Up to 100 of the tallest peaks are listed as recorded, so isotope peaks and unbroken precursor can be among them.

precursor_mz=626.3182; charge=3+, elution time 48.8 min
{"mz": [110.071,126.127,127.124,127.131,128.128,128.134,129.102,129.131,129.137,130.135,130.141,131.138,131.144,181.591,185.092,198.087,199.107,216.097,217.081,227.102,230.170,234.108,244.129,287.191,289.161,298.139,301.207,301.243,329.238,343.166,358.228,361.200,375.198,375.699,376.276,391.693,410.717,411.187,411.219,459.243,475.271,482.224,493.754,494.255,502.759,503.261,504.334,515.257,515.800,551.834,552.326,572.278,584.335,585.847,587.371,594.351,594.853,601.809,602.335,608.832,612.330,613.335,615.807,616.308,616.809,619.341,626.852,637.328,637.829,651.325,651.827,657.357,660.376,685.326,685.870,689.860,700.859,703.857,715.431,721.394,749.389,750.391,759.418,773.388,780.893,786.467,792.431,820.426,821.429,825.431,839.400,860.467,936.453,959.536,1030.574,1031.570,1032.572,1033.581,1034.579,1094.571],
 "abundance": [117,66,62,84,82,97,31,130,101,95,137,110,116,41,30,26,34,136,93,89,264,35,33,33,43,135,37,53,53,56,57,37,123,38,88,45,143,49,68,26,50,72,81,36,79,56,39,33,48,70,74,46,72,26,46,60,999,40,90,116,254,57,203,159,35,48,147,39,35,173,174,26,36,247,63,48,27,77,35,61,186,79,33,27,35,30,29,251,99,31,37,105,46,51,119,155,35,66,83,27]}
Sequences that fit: {"[+229.1629]-ASSHHAPSPEAVSGVQS": 0.99}
Modified residues: a TMT 6/10/11-plex tag on the N-terminus
Error: +2.6 ppm
Intensity explained: 53%
Bond coverage: 11 of 16
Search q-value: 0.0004
Labelled peaks: imm H (110.071), tag reporter (126.127), tag reporter (127.124), tag reporter (127.131), tag reporter (128.128), tag reporter (128.134), tag reporter (129.131), tag reporter (129.137), tag reporter (130.135), tag reporter (130.141), tag reporter (131.138), tag reporter (131.144), y2-H2O (216.097), y2-NH3 (217.081), cleaved tag (230.170), y2 (234.108), int. VSG (244.129), int. PEA (298.139), b1 (301.207), b5++ (375.198), b5++ M+1 (375.699), b6++ (410.717), int. PSPE (411.187), b6++ M+1 (411.219), b7++ (459.243), b3 (475.271), int. PSPEA (482.224), b8-H2O++ (493.754), b8-H2O++ M+1 (494.255), b8++ (502.759), b8++ M+1 (503.261), a4 (584.335), b4 (612.330), b4 M+1 (613.335), b10++ (615.807), b10++ M+1 (616.308), b10++ M+2 (616.809), b11++ (651.325), b11++ M+1 (651.827), b12++ (700.859), a5 (721.394), b5 (749.389), b5 M+1 (750.391), a6 (792.431), b6 (820.426), b6 M+1 (821.429)

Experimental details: Sample organism: Sus scrofa domesticus. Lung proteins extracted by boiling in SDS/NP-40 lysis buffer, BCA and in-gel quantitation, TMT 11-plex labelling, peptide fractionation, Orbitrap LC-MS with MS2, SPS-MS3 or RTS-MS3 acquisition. The sample: material: lung tissue; tmt mix: control and hydrogen sulfide inhalation lung samples; fraction: fraction 4. The enzyme used for digestion was trypsin. Mass spectrometer Orbitrap Fusion Lumos, fragmentation HCD.